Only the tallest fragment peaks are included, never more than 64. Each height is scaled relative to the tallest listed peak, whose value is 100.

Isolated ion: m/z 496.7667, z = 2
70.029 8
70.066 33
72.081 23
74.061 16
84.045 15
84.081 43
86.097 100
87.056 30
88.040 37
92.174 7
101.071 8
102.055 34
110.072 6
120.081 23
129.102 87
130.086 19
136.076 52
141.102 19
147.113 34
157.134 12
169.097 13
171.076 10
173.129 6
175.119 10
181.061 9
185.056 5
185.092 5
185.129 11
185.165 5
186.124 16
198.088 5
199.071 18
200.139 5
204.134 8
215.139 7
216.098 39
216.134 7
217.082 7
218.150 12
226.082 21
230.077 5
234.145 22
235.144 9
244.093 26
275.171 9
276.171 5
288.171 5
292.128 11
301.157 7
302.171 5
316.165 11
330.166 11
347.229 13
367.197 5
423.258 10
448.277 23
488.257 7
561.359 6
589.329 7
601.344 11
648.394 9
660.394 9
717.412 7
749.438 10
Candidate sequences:
#1 NETSITLSK	firm
Modified residues: none
Molecular formula: C41H73N11O17
Theoretical neutral mass: 991.5186 Da
Precursor mass error: +0.3 ppm
Share of listed intensity explained: 53%
Bond coverage: 7 of 8
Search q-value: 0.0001
Taxon: Aliivibrio salmonicida
Precursor neutral mass: 991.519 Da
Order not shown by the fragments: N1-E2
Assigned peaks: immonium T 74.061, immonium E-H2O 84.045, immonium K-NH3 84.081, immonium L/I 86.097, a1 87.056, immonium E 102.055, y1-H2O 129.102, y1-NH3 130.086, y1 147.113, a2 216.098, y2-H2O 216.134, b2-H2O 226.082, y2 234.145, b2 244.093, internal TSI 302.171, y3 347.229, y4 448.277, p-NH3^2 488.257, y5 561.359, y6 648.394, y7 749.438

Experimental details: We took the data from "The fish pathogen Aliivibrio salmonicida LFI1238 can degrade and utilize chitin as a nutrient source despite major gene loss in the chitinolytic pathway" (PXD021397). Biological source: Aliivibrio salmonicida LFI1238. Conditions of this sample: strain: LFI1238; medium: minimal medium with 1% beta-chitin as sole carbon source; time: mid-exponential phase. Protease for the digest: trypsin. Spectra were recorded on Q Exactive using HCD fragmentation.